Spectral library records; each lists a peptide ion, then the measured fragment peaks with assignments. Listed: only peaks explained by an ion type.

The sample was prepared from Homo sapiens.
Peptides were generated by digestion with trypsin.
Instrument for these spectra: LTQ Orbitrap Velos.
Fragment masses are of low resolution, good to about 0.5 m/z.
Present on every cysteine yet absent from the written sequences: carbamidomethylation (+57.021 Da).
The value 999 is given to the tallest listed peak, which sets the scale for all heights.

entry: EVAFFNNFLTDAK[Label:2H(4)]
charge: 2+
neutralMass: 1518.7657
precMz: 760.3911
x: [282.0, 300.1, 337.1, 419.1, 429.1, 438.1, 447.1, 537.2, 551.2, 576.2, 594.2, 611.2, 646.0, 698.3, 804.3, 805.2, 812.3, 813.4, 909.3, 926.3, 927.3, 951.3, 1056.4, 1064.3, 1065.4, 1073.4, 1074.4, 1082.4, 1165.3, 1166.3, 1183.3, 1220.4, 1221.4, 1291.4, 1292.4, 1369.4]
y: [67, 67, 72, 52, 215, 188, 91, 65, 163, 111, 80, 72, 488, 131, 56, 60, 230, 53, 77, 715, 160, 170, 88, 66, 106, 999, 275, 63, 45, 72, 47, 296, 87, 225, 56, 52]
ann: ["b3-H2O", "b3", "y3", "a4", "b4-H2O", "y4", "b4", "y9++", "y5", "b5-H2O", "b5", "y10++", "y11++", "y6", "b7-H2O", "b7-NH3", "y7", "y7 iso1", "y8-NH3", "y8", "y8 iso1", "b8-H2O", "y9-NH3", "b9-H2O", "b9-NH3", "y9", "y9 iso1", "b9", "b10-H2O", "b10-NH3", "b10", "y10", "y10 iso1", "y11", "y11 iso1", "b12"]
Estimated probability: 99%

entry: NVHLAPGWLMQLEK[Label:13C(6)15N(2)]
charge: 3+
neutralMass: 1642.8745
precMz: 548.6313
x: [284.2, 328.8, 380.1, 385.3, 397.2, 436.3, 438.3, 494.9, 525.2, 535.3, 624.5, 656.3, 657.3, 681.0, 745.5, 769.4, 770.4, 875.4, 876.4, 955.4, 988.4, 989.5, 1012.5]
y: [27, 67, 52, 203, 60, 61, 651, 999, 155, 181, 90, 633, 125, 215, 459, 260, 68, 229, 111, 25, 49, 34, 16]
ann: ["y2", "y5++", "y3-NH3", "y6++", "y3", "a4", "b8++", "b9++", "y4", "b5", "b11++", "y5", "y5 iso1", "b12++", "b13++", "y6", "y6 iso1", "b8", "b8 iso1", "y7", "b9", "b9 iso1", "y8"]
Estimated probability: 99%

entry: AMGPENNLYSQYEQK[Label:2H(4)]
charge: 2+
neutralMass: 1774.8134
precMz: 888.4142
x: [390.2, 408.2, 486.2, 571.3, 583.2, 600.2, 682.4, 697.3, 698.2, 699.3, 759.0, 786.4, 787.5, 810.3, 853.2, 949.4, 950.4, 973.4, 974.4, 990.4, 991.4, 1060.4, 1062.5, 1063.5, 1176.5, 1188.5, 1189.6, 1205.4, 1206.5, 1290.6, 1291.6, 1351.5, 1352.5, 1368.5, 1369.5, 1497.6, 1573.7, 1574.7, 1625.6, 1626.7]
y: [42, 37, 22, 145, 27, 22, 26, 101, 38, 69, 368, 435, 999, 129, 155, 351, 156, 123, 48, 79, 34, 26, 141, 81, 109, 40, 26, 51, 27, 97, 59, 30, 22, 45, 26, 51, 27, 25, 31, 23]
ann: ["y3-H2O", "y3", "b5", "y4", "b6-NH3", "b6", "y5-NH3", "b7-NH3", "b7-NH3 iso1", "y5", "y12++", "y6", "y13++", "b8-NH3", "y14++", "y7", "y7 iso1", "b9-NH3", "b9-NH3 iso1", "b9", "b9 iso1", "b10-NH3", "y8", "y8 iso1", "y9", "b11-NH3", "b11-NH3 iso1", "b11", "b11 iso1", "y10", "y10 iso1", "b12-NH3", "b12-NH3 iso1", "b12", "b12 iso1", "b13", "y13", "y13 iso1", "b14", "b14 iso1"]
Estimated probability: 99%

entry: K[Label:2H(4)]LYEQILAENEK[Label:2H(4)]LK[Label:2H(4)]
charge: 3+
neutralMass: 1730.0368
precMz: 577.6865
x: [264.2, 320.2, 420.3, 476.5, 639.3, 649.3, 666.3, 667.3, 734.4, 743.1, 768.4, 779.3, 800.0, 839.4, 840.4, 892.4, 893.4, 952.5, 953.4, 963.5]
y: [28, 36, 135, 137, 98, 92, 175, 82, 179, 388, 176, 339, 999, 346, 168, 108, 67, 86, 58, 51]
ann: ["y2", "y5++", "y7++", "y8++", "y5", "b5-NH3", "b5", "b5 iso1", "b12++ or y12-H2O++", "y12++", "y6", "b6", "y13++", "y7", "y7 iso1", "b7", "b7 iso1", "y8", "y8 iso1", "b8"]
Estimated probability: 99%